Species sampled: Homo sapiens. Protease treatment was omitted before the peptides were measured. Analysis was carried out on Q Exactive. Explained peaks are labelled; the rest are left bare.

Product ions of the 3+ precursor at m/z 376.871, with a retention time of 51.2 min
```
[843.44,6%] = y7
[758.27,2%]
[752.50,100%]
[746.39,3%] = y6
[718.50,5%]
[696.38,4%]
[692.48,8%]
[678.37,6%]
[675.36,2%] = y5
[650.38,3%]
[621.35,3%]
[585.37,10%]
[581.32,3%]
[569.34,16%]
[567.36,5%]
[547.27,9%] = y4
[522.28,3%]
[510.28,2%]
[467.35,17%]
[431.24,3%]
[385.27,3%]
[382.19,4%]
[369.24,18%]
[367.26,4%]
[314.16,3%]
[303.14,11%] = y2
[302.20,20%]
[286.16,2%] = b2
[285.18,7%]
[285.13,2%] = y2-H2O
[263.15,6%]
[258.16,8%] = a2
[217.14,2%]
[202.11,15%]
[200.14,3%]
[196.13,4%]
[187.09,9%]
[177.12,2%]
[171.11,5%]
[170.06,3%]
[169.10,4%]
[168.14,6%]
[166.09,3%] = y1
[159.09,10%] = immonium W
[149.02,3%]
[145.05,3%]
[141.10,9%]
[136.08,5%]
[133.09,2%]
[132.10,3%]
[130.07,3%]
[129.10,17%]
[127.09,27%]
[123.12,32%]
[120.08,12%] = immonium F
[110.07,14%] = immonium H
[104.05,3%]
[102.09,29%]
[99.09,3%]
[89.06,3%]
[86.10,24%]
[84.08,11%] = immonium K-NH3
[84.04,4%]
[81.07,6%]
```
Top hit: VWPAKPFHF
ID confidence: high, 90%
Modified residues: none
Calculated monoisotopic mass: 1127.5916 Da
Explained intensity: 16%
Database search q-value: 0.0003
Species: Homo sapiens
Precursor neutral mass: 1127.591 Da
Residues whose order the peaks leave open: V1-W2, P6-F7